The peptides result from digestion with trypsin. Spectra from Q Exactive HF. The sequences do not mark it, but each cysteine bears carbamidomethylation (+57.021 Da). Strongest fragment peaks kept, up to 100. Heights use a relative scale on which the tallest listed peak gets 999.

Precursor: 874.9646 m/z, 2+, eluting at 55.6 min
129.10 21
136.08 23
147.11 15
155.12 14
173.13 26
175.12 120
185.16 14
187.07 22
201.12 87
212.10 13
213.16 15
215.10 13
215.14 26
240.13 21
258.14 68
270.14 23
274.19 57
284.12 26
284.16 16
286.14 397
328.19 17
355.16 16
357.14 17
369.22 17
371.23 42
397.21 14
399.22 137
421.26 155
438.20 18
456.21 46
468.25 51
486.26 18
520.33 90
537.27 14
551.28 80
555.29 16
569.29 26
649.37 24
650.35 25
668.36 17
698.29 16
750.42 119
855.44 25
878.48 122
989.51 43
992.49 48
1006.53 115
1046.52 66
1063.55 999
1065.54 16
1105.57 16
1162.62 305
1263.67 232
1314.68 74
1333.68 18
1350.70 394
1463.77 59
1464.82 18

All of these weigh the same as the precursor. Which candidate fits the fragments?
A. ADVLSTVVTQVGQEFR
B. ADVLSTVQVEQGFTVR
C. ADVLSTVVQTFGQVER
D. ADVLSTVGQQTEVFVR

D, which is ADVLSTVGQQTEVFVR. The matched b and y ions number 10 for A, 12 for B, 10 for C and 16 for D.

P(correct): 99%
Annotated peaks: [(173.13, "int(LS-CO)"), (175.12, "y1"), (185.16, "int(VL-CO)"), (187.07, "b2"), (201.12, "int(LS)"), (213.16, "int(VL)"), (215.10, "int(DV)"), (258.14, "a3"), (274.19, "y2"), (286.14, "b3"), (328.19, "int(DVL)"), (371.23, "a4"), (399.22, "b4"), (421.26, "y3"), (468.25, "b5-H2O"), (486.26, "b5"), (520.33, "y4"), (569.29, "b6-H2O"), (649.37, "y5"), (668.36, "b7-H2O"), (750.42, "y6"), (878.48, "y7"), (989.51, "y8-NH3"), (1006.53, "y8"), (1046.52, "y9-NH3"), (1063.55, "y9"), (1162.62, "y10"), (1263.67, "y11"), (1333.68, "y12-NH3"), (1350.70, "y12")]